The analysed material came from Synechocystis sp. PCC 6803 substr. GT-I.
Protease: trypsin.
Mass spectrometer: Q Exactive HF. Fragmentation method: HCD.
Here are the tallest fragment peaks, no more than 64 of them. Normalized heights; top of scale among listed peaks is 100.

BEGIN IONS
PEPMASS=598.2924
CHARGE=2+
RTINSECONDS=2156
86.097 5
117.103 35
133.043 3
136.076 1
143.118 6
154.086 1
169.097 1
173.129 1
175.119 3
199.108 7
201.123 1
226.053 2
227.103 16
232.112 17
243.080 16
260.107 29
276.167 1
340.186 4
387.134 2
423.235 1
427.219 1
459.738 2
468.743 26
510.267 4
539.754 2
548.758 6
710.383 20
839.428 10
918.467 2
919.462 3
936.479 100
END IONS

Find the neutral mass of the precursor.
1194.570 Da, the result of (m/z minus 1.00728) times 2.

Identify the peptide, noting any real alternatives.
* VC(cam)PEISSFTR (prob. 99%)

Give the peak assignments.
y8: 936.48
b2: 260.11
y8++: 468.74
y6: 710.38
a2: 232.11
PE internal: 227.10
y7: 839.43
PE-CO internal: 199.11
y9++: 548.76
imm(L/I): 86.10
PEI internal: 340.19
y4: 510.27
y1: 175.12
imm(C(cam)): 133.04
y8-H2O isotope: 919.46
y8-H2O: 918.47
y9-H2O++: 539.75
C(cam)PE internal: 387.13
y8-H2O++: 459.74
IS internal: 201.12
IS-CO internal: 173.13
y2: 276.17
PEIS internal: 427.22
y3: 423.24

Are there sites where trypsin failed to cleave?
None were missed.

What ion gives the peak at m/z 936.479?
m/z 936.479: y8, the last 8 residues (PEISSFTR), charge 1+.

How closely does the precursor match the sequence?
Expected m/z 598.2924; deviation -0.1 ppm.

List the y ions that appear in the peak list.
y1, y2, y3, y4, y6, y7, y8 and y9.